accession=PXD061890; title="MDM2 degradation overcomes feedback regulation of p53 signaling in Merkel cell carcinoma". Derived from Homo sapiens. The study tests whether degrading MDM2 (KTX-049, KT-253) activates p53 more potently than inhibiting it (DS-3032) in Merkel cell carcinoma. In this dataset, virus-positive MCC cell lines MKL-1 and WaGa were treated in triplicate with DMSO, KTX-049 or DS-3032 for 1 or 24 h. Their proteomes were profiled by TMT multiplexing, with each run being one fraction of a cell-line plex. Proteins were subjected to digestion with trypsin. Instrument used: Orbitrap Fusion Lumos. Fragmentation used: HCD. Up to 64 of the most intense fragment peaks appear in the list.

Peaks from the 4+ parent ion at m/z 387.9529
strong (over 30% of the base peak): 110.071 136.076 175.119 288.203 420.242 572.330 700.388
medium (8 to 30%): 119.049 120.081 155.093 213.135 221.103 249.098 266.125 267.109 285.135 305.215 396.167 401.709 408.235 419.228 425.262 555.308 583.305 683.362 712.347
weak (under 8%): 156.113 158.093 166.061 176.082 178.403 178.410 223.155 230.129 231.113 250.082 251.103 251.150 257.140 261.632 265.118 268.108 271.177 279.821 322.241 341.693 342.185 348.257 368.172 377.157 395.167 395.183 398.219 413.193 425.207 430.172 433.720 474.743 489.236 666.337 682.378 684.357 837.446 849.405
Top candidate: [TMTpro]-DYEHQFHLR
Confidence: 99%
Monoisotopic mass: 1547.7806 Da
Intensity explained: 83%
Bonds covered: 8 of 8
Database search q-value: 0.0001
From protein: Rab GTPase-binding effector protein 1 (RABEP1, Q15276)
Location: 127-135
Organism: Homo sapiens
Measured neutral mass: 1547.782 Da
Interpreted peaks:
  110.071 imm(H)
  120.081 imm(F)
  136.076 imm(Y)
  158.093 y1-NH3
  175.119 y1
  213.135 y3^2+
  223.155 internal HL-CO
  249.098 internal EH-H2O
  251.150 internal HL
  257.140 internal FH-CO
  266.125 internal HQ
  267.109 internal EH
  271.177 y2-NH3
  279.821 y6^3+
  285.135 internal FH
  288.203 y2
  305.215 cleaved tag
  342.185 y5-NH3^2+
  377.157 internal EHQ-H2O
  395.167 internal EHQ
  398.219 internal FHL
  408.235 y3-NH3
  413.193 internal HQF
  419.228 y6^2+
  420.242 b1
  425.207 b4^2+
  425.262 y3
  430.172 internal YEH
  474.743 y7-H2O^2+
  489.236 b5^2+
  555.308 a2
  572.330 y4
  583.305 b2
  683.362 y5-NH3
  684.357 a3
  700.388 y5
  712.347 b3
  837.446 y6
  849.405 b4